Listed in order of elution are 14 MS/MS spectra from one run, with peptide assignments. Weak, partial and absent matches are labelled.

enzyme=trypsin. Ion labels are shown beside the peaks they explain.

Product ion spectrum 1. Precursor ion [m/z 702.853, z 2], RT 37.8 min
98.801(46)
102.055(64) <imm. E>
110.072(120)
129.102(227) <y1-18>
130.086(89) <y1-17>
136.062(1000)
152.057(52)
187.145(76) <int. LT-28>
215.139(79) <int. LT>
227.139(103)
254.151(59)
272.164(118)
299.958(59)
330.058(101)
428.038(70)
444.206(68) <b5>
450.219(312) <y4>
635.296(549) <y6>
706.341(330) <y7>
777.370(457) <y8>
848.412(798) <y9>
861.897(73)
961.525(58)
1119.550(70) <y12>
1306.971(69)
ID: GDLTGIAAAGQSSEK
Confidence: secure, 99%
Cleavages seen: 7 of 14
Observed mass: 1403.691 Da

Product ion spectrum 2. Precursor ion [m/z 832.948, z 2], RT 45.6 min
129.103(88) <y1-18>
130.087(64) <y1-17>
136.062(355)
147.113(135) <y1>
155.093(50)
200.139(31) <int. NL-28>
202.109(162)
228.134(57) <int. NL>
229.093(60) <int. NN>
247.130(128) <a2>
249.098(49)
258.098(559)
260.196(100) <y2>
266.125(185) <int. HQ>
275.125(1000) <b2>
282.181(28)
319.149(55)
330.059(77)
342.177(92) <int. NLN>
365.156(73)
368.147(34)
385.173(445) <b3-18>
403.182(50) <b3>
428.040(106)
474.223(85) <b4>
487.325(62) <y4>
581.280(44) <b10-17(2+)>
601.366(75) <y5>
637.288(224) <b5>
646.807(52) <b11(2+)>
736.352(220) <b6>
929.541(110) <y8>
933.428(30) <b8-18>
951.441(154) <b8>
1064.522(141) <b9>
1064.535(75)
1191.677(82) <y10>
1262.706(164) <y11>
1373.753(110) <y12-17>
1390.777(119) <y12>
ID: HHQAYVTNLNNLIK
Confidence: secure, 99%
Cleavages seen: 11 of 13
Observed mass: 1663.881 Da

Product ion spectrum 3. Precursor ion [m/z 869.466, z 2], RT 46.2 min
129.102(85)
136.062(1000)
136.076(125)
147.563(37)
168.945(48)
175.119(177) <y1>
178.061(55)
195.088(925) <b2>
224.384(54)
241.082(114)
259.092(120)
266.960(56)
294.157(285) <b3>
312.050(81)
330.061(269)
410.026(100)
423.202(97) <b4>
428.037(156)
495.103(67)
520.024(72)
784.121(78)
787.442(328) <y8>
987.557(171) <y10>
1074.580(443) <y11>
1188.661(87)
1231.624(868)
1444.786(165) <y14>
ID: GHVEQLSSLGGAQLVSR
Confidence: probable, 90%
Cleavages seen: 7 of 16
Observed mass: 1736.917 Da

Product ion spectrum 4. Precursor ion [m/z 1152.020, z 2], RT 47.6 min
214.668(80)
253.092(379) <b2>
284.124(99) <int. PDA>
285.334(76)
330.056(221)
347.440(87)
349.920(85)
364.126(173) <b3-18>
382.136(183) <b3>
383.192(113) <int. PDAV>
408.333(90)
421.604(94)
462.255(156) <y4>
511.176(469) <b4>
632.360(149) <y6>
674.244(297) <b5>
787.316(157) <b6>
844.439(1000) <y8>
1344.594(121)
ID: HDEEYLTDNINDPDAVSEVK
Confidence: probable, 90%
Cleavages seen: 8 of 19
Observed mass: 2302.025 Da

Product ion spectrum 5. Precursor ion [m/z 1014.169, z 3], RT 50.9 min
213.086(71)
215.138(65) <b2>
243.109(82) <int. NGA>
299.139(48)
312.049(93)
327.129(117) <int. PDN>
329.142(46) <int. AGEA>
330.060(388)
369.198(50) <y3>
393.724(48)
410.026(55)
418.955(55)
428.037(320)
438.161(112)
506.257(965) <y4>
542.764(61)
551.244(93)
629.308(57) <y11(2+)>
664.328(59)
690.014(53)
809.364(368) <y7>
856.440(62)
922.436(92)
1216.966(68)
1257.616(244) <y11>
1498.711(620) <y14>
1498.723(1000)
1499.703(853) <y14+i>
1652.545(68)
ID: ITPDNGALTFAGEAALPGSPTHISTDHHGR
Confidence: uncertain, 60%
Observed mass: 3039.485 Da

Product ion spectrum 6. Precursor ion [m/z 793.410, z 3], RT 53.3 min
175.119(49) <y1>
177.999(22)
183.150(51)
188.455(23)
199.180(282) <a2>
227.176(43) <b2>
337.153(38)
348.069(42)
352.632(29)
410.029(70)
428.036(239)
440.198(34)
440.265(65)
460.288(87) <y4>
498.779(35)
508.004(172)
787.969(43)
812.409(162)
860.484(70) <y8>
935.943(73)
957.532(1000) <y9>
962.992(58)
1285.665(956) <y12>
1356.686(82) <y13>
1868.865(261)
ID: LLNNSELTHAPC(+57.02)APGTLETLAR
Confidence: probable, 90%
Cleavages seen: 7 of 21
Observed mass: 2377.208 Da

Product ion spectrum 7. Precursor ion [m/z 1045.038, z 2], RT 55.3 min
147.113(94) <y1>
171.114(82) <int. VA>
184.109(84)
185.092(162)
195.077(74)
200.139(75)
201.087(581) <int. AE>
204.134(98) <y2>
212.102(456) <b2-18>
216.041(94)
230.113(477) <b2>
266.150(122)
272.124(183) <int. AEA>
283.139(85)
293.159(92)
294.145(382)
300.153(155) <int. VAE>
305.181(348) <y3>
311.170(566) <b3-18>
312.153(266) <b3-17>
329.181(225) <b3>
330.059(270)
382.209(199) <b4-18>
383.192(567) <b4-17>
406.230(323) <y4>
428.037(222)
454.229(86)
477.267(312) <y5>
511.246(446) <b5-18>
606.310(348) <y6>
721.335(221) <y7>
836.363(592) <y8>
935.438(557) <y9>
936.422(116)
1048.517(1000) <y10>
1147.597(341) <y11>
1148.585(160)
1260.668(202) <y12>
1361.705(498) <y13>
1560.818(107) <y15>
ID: QTVAEAQTLVLVDDEATTGK
Confidence: secure, 99%
Cleavages seen: 16 of 19
Observed mass: 2088.061 Da

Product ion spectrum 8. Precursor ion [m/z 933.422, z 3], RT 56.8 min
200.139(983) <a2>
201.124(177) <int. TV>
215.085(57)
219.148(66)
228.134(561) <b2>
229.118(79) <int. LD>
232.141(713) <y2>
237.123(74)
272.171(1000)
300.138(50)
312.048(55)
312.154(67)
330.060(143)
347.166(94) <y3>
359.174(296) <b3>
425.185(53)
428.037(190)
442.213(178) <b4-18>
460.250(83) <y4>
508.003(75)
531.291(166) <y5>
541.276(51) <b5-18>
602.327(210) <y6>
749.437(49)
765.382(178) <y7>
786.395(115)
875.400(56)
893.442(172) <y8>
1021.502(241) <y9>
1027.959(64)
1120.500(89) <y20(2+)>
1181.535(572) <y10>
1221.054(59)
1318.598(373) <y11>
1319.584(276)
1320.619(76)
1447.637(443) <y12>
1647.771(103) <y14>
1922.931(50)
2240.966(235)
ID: NLMTVGEMSSTSLEHC(+57.02)QQYAALDGR
Confidence: secure, 99%
Cleavages seen: 15 of 24
Observed mass: 2797.244 Da

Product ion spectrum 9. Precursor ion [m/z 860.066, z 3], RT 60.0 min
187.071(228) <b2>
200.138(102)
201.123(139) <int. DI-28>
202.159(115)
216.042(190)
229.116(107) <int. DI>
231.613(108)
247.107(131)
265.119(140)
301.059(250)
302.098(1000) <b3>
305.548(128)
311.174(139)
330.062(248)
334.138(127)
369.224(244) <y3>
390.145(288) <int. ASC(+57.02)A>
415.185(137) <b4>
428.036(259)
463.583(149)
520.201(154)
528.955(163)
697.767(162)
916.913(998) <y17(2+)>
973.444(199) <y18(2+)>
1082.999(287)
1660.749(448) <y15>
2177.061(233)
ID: DADIFAIGDC(+57.02)ASC(+57.02)ARPEGGFVPPR
Confidence: probable, 90%
Cleavages seen: 7 of 23
Observed mass: 2577.176 Da

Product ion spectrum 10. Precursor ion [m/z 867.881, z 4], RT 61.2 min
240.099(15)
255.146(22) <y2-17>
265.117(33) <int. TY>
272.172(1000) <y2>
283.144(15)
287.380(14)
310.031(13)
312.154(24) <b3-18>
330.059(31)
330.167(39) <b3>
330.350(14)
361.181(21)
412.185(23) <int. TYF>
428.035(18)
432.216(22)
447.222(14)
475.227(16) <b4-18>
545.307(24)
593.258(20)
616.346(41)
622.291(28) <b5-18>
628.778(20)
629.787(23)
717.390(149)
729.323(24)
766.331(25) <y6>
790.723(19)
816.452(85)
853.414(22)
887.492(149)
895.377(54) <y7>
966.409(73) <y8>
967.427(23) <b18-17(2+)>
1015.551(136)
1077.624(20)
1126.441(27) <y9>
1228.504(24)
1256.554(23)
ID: VETYFVALDETGHVMNSGYQTC(+57.02)AEYDTDPR
Confidence: uncertain, 60%
Observed mass: 3467.495 Da

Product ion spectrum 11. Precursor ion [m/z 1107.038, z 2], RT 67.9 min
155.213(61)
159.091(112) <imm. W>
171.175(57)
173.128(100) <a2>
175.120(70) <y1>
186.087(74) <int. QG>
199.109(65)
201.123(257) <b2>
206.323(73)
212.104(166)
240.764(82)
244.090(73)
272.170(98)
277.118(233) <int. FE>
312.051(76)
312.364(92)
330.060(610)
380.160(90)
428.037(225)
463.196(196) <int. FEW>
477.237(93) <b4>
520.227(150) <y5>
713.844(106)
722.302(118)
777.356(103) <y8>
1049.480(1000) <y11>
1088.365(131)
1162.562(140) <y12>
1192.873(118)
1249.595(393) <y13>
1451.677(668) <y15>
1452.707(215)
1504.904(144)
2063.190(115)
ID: TVFEWVTTSLGSQGTVC(+57.02)AGGR
Confidence: probable, 90%
Cleavages seen: 9 of 20
Observed mass: 2212.061 Da

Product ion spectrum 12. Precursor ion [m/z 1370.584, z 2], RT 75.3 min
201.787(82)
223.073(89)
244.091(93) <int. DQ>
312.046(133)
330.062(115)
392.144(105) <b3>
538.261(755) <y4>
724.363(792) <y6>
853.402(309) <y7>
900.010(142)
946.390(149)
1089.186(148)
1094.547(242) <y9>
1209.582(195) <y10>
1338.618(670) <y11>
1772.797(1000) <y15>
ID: FEDESM(+15.99)NVGDYVEDQIESVTFDR
Confidence: favoured, 75%
Close rivals: YEDESMNVGDYVEDQIESVTFDR, outside chance, 15%
Another sequence also explains some of the peaks.
Observed mass: 2739.153 Da

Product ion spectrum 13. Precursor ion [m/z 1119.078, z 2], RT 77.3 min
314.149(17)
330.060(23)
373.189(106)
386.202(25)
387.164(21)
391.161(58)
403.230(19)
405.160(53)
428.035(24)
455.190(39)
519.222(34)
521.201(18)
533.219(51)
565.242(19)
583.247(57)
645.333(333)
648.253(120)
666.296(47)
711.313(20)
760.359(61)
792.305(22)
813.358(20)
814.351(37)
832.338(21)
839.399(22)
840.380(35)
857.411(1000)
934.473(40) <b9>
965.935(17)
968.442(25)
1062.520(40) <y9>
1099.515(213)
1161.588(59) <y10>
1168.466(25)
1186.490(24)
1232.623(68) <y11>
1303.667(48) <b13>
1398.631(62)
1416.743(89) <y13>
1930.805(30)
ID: VGATDYTILAAVQGSELELMR
Confidence: probable, 90%
Cleavages seen: 6 of 20
Observed mass: 2236.141 Da

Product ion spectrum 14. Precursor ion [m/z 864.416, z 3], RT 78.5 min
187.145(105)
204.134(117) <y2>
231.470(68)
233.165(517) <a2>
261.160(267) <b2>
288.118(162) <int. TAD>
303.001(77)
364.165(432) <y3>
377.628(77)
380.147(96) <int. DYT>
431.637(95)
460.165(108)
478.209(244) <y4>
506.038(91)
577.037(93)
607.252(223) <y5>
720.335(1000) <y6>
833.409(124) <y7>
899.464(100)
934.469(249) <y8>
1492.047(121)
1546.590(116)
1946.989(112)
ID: FITADFAQVDYTDAVTILENC(+57.02)GK
Confidence: probable, 90%
Cleavages seen: 8 of 22
Observed mass: 2590.226 Da